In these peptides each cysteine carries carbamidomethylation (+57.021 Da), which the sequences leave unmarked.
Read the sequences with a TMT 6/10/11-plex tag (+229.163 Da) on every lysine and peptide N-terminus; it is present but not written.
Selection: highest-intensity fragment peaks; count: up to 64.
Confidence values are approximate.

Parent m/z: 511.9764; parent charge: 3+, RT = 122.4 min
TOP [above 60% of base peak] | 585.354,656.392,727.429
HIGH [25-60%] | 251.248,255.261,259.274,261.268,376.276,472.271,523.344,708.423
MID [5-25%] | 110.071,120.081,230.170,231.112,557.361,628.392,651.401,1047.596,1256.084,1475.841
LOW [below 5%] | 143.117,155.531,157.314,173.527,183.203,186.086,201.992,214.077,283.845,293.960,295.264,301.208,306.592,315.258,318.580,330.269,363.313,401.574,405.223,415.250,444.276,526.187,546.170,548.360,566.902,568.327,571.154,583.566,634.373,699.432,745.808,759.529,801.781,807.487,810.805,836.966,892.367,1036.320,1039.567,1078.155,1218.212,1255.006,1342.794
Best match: ANGLAAVGQFK
Reliability: 99%
Molecular formula: C64[13C]8H118N16[15N]2O18 | Monoisotopic mass: 1532.9081 Da | Precursor error: -0.4 ppm | Cleavages seen: 10 of 10 | Order not shown by the fragments: none
Ion assignments: y1 at 376.276, y2 at 523.344, y3 at 651.401, y4 at 708.423, y5 at 807.487, b1 at 301.208, b2 at 415.250, b3 at 472.271, b4 at 585.354, b5 at 656.392, b6 at 727.429, y3-NH3 at 634.373, b4-NH3 at 568.327, a3 at 444.276, a4 at 557.361, a5 at 628.392, a6 at 699.432, GQ internal at 186.086, Imm-F at 120.081, whole tag at 230.170

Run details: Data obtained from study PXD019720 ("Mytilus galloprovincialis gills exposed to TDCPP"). Organism(s): Mytilus galloprovincialis. Sample conditions: run type: fraction series; material: gills; mixed conditions: control, solvent control (acetone) and TDCPP 10 µg/L at 7 and 28 days; extract: high pH reversed-phase peptide fraction; fraction: fraction 7. Protease for the digest: trypsin. Data were collected on LTQ Orbitrap Elite.